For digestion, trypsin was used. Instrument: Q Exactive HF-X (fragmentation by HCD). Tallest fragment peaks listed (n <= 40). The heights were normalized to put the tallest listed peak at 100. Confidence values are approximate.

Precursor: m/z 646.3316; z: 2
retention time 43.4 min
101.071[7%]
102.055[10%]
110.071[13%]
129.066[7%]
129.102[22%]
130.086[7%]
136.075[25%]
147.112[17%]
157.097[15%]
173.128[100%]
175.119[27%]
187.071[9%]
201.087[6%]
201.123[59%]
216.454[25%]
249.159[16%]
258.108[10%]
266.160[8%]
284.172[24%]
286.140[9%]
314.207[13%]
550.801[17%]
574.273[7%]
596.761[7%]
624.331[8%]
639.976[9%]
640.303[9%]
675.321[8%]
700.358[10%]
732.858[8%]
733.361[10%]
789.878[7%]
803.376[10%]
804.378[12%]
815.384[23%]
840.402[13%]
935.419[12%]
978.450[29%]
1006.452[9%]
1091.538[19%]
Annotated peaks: 110.071 -> imm H, 129.102 -> y1-H2O, 130.086 -> y1-NH3, 136.075 -> imm Y, 147.112 -> y1, 173.128 -> a2, 201.123 -> b2, 266.160 -> y2-H2O, 284.172 -> y2, 314.207 -> b3, 700.358 -> y6, 815.384 -> y7, 978.450 -> y8, 1091.538 -> y9
Sequences that fit:
- SILYDDSTIHK (almost certain)
Modifications: none
Molecular formula: C57H90N14O20
Precursor error: +2.4 ppm
Cleavages seen: 6 of 10
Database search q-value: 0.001
Neutral mass: 1290.649 Da
Order not shown by the fragments: S1-I2, D6-I9